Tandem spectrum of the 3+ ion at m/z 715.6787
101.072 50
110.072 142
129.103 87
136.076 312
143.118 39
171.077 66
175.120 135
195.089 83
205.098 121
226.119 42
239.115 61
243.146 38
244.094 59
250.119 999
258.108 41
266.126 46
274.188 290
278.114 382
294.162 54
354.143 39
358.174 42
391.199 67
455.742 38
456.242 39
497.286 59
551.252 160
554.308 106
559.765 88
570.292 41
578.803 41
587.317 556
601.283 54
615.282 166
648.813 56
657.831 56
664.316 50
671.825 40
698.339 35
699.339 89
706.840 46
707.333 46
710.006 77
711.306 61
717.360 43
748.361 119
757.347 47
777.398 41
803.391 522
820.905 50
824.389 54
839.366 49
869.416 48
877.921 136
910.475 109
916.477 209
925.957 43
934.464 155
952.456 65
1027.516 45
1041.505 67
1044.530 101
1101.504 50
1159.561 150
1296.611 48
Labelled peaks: 175.12: y1 | 274.19: y2 | 587.32: y5 | 294.16: y5^2 | 803.39: y7 | 916.48: y8 | 1044.53: y9 | 1159.56: y10 | 1296.61: y11 | 648.81: y11^2 | 699.34: y12^2 | 820.91: y14^2 | 877.92: y15^2 | 934.46: y16^2 | 278.11: b2 | 391.20: b3 | 748.36: b6 | 1101.50: b9 | 551.25: b9^2 | 615.28: b10^2 | 671.83: b11^2 | 570.29: y5-NH3 | 1027.52: y9-NH3 | 869.42: y15-NH3^2 | 925.96: y16-NH3^2 | 250.12: a2 | 710.01: precursor-NH3^3 | 239.12: internal-TH | 243.15: internal-NK | 244.09: internal-DQ | 354.14: internal-DTH | 358.17: internal-NKD | 101.07: Q immonium | 110.07: H immonium | 136.08: Y immonium
ID: [Carbamidomethyl]-GYLNKDTHDQLSEPSEVR (prob. 0.70)
Precursor neutral mass: 2144.014 Da

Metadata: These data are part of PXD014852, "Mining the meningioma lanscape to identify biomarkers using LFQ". The material is from Homo sapiens. Conditions of this sample: material: brain tumor tissue; clinical group: meningioma. Peptides were produced with trypsin as the protease. Instrument: Q Exactive, HCD.